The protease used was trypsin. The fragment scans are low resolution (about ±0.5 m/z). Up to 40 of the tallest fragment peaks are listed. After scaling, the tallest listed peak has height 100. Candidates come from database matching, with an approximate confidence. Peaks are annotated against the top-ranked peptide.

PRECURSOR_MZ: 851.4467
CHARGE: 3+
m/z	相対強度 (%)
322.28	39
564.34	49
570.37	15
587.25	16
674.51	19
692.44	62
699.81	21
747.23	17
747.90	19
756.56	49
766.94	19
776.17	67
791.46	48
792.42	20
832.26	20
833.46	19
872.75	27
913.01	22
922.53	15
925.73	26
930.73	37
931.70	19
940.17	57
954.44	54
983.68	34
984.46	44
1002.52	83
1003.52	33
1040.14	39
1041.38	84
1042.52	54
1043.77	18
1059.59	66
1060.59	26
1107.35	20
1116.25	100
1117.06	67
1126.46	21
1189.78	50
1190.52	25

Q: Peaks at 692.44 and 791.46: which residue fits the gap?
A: The interval measures 99.02 and matches valine (V), residue mass 99.07.

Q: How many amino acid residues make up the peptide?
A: 24 amino acid residues.

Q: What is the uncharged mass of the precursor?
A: 2551.318 Da, where the mass equals 3 times (m/z − 1.00728).

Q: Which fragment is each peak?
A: {"y2+": 322.28, "y4+": 564.34, "y5+": 692.44, "y6+": 791.46, "y7+": 954.44, "y8+": 1041.38, "y13++": 776.17, "y17++": 940.17, "y18++": 983.68, "y19++": 1040.14, "y21++": 1126.46, "b6+": 587.25, "b11+": 1002.52, "b15++": 699.81, "b16++": 756.56, "b22++": 1116.25, "b23++": 1189.78, "y13-H2O++": 766.94, "b18-H2O++": 872.75, "b22-H2O++": 1107.35, "b7+ or y5-H2O+": 674.51, "y12++ or b16-H2O++": 747.23, "b12+ or b21++": 1059.59, "y6+ isotope": 792.42, "b11+ isotope": 1003.52, "y8+ isotope": 1042.52}

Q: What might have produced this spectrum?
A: {"TTVTALSGDGVGPELLSYVQEIFR": "99%"}

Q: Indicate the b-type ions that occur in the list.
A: b6, b11, b15, b16, b22 and b23.

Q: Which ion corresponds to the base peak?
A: The m/z 1116.25 peak is b22++, meaning the first 22 residues (TTVTALSGDGVGPELLSYVQEI), charge 2+.

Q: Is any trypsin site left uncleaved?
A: Missed sites: 0.

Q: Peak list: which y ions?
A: y2, y4, y5, y6, y7, y8, y13, y17, y18, y19 and y21.